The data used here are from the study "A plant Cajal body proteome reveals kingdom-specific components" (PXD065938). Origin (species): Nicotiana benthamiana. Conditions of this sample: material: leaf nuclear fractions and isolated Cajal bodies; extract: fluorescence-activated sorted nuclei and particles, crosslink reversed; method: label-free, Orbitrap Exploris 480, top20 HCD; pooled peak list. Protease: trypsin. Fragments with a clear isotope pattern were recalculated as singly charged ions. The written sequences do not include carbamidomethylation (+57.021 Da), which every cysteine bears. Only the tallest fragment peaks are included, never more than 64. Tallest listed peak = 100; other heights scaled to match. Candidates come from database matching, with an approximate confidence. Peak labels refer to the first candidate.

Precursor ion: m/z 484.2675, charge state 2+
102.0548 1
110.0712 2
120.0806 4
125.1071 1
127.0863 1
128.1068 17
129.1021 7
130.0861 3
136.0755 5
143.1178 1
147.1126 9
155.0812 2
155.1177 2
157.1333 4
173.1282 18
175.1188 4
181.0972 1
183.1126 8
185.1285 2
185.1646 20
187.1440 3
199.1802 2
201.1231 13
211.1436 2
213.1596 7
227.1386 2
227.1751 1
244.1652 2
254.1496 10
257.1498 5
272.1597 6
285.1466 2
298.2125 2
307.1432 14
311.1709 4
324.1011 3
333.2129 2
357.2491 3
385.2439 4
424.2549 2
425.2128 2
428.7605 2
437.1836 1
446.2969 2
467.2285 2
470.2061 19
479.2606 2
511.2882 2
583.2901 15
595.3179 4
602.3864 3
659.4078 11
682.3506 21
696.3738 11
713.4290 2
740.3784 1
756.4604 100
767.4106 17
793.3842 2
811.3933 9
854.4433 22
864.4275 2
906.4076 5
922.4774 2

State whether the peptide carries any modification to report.
None to report.

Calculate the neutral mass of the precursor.
That works out to 966.520 Da: (m/z − 1.00728) × 2.

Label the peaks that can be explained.
147.1126 = y1 +K, 307.1432 = y2 +C, 470.2061 = y3 +Y, 583.2901 = y4 +I, 696.3738 = y5 +L, 767.4106 = y6 +A, 854.4433 = y7 +S, 201.1231 = b2 +LS, 272.1597 = b3 +A, 385.2439 = b4 +L, 129.1021 = y1-H2O, 130.0861 = y1-NH3, 183.1126 = b2-H2O, 254.1496 = b3-H2O, 173.1282 = a2, 244.1652 = a3, 357.2491 = a4, 298.2125 = internal ALI, 437.1836 = internal IYC, 136.0755 = immonium Y

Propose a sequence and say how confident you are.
{"LSALIYCK": "very strong, 99%"}

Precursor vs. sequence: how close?
-0.4 ppm, based on a calculated m/z of 484.2677.